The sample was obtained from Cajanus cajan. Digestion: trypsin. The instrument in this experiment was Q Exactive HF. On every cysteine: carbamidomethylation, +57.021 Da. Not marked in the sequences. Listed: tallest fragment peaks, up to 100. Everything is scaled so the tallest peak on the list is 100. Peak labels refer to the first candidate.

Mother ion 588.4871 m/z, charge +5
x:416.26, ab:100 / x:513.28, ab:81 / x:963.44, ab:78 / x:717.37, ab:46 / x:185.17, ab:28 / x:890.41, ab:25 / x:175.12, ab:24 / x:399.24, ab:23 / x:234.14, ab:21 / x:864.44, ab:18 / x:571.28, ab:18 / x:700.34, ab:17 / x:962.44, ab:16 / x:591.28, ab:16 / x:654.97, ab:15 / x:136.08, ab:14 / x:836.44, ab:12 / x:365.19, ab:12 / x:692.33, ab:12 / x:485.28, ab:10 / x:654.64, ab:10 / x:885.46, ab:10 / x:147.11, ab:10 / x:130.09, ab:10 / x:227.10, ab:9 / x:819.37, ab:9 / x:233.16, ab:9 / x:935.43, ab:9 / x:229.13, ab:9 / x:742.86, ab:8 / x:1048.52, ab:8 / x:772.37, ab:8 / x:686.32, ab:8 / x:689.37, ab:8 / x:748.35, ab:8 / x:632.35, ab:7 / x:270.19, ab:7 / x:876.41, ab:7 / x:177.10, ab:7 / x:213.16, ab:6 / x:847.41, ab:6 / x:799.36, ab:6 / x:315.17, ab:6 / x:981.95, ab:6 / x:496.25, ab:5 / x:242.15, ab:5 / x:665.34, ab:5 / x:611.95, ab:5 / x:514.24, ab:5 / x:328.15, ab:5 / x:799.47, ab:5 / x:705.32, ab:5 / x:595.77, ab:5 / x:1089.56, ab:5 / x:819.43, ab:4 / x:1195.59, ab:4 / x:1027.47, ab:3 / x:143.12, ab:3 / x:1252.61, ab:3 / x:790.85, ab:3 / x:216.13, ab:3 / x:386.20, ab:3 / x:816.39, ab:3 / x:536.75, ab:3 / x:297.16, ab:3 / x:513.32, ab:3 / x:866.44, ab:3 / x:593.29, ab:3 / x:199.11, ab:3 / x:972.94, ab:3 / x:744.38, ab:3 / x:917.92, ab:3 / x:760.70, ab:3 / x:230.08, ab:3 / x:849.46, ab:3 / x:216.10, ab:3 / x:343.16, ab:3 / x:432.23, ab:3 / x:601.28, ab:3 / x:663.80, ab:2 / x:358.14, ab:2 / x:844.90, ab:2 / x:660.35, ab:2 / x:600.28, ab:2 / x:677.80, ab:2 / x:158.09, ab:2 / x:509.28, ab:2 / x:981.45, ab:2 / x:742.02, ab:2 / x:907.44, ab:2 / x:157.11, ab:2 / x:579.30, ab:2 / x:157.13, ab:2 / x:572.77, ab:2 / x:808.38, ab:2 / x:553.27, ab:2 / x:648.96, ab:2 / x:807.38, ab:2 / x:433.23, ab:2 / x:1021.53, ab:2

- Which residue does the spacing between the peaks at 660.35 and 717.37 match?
  Observed difference: 57.02. Matching residue: glycine (G). Residue mass: 57.02.

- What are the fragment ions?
  y1: 147.11
y2: 234.14
y3: 365.19
y5: 591.28
y6: 705.32
y7: 819.37
y8: 890.41
y9: 1027.47
y9++: 514.24
y9+++: 343.16
y10++: 595.77
y16+++: 611.95
y17++: 981.45
y17+++: 654.64
y18+++: 692.33
b2: 270.19
b3: 399.24
b4: 513.28
b5: 660.35
b6: 717.37
b7: 864.44
y1-NH3: 130.09
y2-H2O: 216.13
y17-NH3++: 972.94
b4-NH3: 496.25
b6-NH3: 700.34
b15-NH3++: 866.44
a4: 485.28
a5: 632.35
a6: 689.37
a7: 836.44
int(PE-CO): 199.11
int(PE): 227.10
int(IQ): 242.15
int(PEM): 358.14
int(QFR): 432.23
imm. Y: 136.08
y17+++ isotope: 654.97

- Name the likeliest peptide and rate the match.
  #1 RLENFGFIQFRPGGEYHANNPEMSK [99%]